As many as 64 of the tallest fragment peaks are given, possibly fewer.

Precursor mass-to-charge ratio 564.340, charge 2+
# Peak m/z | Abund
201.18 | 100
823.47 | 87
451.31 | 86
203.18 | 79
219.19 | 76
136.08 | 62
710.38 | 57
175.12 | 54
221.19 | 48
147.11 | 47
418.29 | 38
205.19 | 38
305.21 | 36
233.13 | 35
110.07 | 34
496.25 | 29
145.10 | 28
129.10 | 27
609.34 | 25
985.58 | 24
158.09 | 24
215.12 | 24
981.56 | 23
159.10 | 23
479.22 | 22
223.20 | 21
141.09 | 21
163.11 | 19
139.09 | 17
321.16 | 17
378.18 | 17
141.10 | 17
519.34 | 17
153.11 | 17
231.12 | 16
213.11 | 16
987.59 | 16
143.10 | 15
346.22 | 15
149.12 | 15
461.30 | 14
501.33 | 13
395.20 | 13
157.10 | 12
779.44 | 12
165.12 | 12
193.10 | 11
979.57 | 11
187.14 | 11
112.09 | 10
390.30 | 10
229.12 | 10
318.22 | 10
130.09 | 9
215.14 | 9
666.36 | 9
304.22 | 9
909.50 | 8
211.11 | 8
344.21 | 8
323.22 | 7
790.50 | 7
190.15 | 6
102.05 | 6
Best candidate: (itraq8)-ITITGYR
Certainty: 99%
Molecular formula: C44[13C]7H86N13[15N]O14
Bond coverage: 6 of 6
Measured neutral mass: 1126.665 Da
Residues whose order the peaks leave open: none
Peak labels: 112.09 imm R-NH3; 136.08 imm Y; 158.09 y1-NH3; 175.12 y1; 321.16 y2-NH3; 378.18 y3-NH3; 390.30 a1; 395.20 y3; 418.29 b1; 479.22 y4-NH3; 496.25 y4; 519.34 b2; 609.34 y5; 710.38 y6; 790.50 b5

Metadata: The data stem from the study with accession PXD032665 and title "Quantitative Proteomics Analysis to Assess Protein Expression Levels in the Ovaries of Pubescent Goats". The origin of the sample is Capra hircus. Recorded for this sample: strain: Anhui white goat; material: ovary; itraq mix: prepubertal and pubertal ovaries. Protein cleavage by trypsin. The mass spectrometer was Q Exactive HF.